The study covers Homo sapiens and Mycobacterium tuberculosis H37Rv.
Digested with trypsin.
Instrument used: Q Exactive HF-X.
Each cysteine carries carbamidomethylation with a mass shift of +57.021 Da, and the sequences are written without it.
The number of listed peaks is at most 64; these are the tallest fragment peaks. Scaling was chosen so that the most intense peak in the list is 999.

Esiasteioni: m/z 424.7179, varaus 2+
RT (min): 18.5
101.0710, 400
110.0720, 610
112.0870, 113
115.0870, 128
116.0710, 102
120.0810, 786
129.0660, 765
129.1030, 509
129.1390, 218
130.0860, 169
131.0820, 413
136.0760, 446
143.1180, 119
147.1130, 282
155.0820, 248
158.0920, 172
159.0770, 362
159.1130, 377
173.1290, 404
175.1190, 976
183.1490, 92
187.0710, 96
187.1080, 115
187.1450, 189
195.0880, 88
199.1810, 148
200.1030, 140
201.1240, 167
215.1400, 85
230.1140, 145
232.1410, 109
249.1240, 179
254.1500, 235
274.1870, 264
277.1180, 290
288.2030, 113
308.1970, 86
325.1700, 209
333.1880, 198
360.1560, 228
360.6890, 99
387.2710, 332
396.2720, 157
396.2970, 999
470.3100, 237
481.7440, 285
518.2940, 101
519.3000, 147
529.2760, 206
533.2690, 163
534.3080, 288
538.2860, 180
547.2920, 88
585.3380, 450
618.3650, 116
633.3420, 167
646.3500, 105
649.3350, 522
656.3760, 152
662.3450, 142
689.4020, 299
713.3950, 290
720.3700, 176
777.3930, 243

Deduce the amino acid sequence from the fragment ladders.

At charge 2+, a precursor m/z of 424.7179 gives a neutral mass of 847.421 Da.

The y ladder begins at 19.018 (water plus a proton) and is read from the C-terminus:
y1 175.1190: +156.1012 = R
y2 274.1870: +99.0680 = V
y3 387.2710: +113.0840 = L/I
y4 534.3080: +147.0370 = M(+15.99)
y5 649.3350: +115.0270 = D
y6 720.3700: +71.0350 = A
y7 777.3930: +57.0230 = G
End of the y ladder to MH+: 71.04 = A

b-ion ladder, read starting at the N-terminus, from a single proton (1.007):
b 129.0660: +128.0587 = a gap, perhaps Q, or A + G
b 200.1030: +71.0370 = A

Matched to AGADM[Oxidation]LVR, 847.422 Da calc. Caveat: nothing in these steps tells L from I.

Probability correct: 0.99
Peak identities: 175.1190 [y1], 129.0660 [b2], 649.3350 [y5], 585.3380 [y5-CH4SO], 101.0710 [a2], 387.2710 [y3], 713.3950 [y7-CH4SO], 534.3080 [y4], 274.1870 [y2], 777.3930 [y7], 470.3100 [y4-CH4SO], 325.1700 [y5²⁺], 720.3700 [y6], 158.0920 [y1-NH3], 656.3760 [y6-CH4SO], 200.1030 [b3], 112.0870 [Imm-R-NH3], 360.6890 [y6²⁺]